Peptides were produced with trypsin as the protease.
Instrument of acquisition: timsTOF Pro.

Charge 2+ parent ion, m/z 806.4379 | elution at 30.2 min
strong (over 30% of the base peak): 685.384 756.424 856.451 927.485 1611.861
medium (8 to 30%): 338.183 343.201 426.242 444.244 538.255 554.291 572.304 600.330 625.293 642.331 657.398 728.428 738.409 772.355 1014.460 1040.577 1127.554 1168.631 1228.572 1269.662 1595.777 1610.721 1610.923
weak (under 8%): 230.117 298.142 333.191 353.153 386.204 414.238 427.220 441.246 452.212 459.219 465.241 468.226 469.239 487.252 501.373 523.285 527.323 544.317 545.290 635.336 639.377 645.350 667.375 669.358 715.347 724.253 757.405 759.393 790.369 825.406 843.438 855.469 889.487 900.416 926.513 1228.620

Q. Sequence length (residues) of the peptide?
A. 16 residues.

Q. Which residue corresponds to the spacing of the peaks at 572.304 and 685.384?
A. Observed difference: 113.080. Matching residue: leucine or isoleucine (L/I). Residue mass: 113.084.

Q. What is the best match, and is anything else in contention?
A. TQITGAIAPPTVQ(deam)GTR, probable, 95%

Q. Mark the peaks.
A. 856.451: y8, 927.485: y9, 756.424: b8, 1611.861: precursor, 685.384: b7, 1040.577: y10, 738.409: b8-H2O, 572.304: b6, 444.244: b4, 1168.631: y12, 426.242: b4-H2O, 554.291: b6-H2O, 343.201: b3, 1269.662: y13, 728.428: a8, 635.336: y13++, 759.393: y7, 333.191: y3, 667.375: b7-H2O, 230.117: b2, 427.220: b4-NH3

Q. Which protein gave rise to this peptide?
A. TonB dependent receptor (CCNA_02743, A0A0H3C9W4), residues 608 to 623.

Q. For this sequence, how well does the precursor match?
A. Calculated m/z 806.4387 implies an error of -1.0 ppm.